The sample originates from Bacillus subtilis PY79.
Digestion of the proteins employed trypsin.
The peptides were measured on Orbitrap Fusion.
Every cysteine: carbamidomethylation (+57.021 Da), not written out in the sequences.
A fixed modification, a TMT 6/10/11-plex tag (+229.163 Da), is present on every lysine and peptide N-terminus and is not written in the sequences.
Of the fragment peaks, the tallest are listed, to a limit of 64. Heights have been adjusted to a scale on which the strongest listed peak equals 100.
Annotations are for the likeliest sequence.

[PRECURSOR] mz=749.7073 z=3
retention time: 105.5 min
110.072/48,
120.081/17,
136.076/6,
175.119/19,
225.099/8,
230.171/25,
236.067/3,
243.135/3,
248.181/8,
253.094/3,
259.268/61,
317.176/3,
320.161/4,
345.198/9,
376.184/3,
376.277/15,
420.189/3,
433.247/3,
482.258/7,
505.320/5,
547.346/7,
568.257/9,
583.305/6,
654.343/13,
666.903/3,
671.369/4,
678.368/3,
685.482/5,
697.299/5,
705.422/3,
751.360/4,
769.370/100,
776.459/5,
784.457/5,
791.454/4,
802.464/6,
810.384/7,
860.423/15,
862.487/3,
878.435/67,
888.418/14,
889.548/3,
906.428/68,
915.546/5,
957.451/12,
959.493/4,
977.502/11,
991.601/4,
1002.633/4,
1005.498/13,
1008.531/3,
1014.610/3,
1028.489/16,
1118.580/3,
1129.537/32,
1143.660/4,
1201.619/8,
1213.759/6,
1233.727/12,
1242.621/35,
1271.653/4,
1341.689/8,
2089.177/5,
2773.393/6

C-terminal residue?
R, that is, arginine.

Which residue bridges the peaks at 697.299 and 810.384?
Gap 113.085: leucine or isoleucine (L/I), residue mass 113.084.

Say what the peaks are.
y1 +R (175.119), y4 +MFD (568.257), y5 +E (697.299), y6 +I (810.384), y7 +F (957.451), y8 +A (1028.489), y9 +T (1129.537), y10 +I (1242.621), y11 +V (1341.689), b1 +D (345.198), b2 +H (482.258), b3 +T (583.305), b4 +A (654.343), b5 +D (769.370), b6 +H (906.428), b7 +V (1005.498), b8 +I (1118.580), y3-NH3 (420.189), b5-H2O (751.360), b5-H2O++ (376.184), b6-H2O (888.418), b9-H2O (1201.619), a6 (878.435), a7 (977.502), internal DH-CO (225.099), internal IE (243.135), internal DH (253.094), internal TAF (320.161), internal ITAF (433.247), immonium H (110.072), immonium F (120.081), intact tag (230.171)

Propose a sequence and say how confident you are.
DHTADHVITAFIEMFDR - almost certain, 99%

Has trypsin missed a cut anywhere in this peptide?
No, none.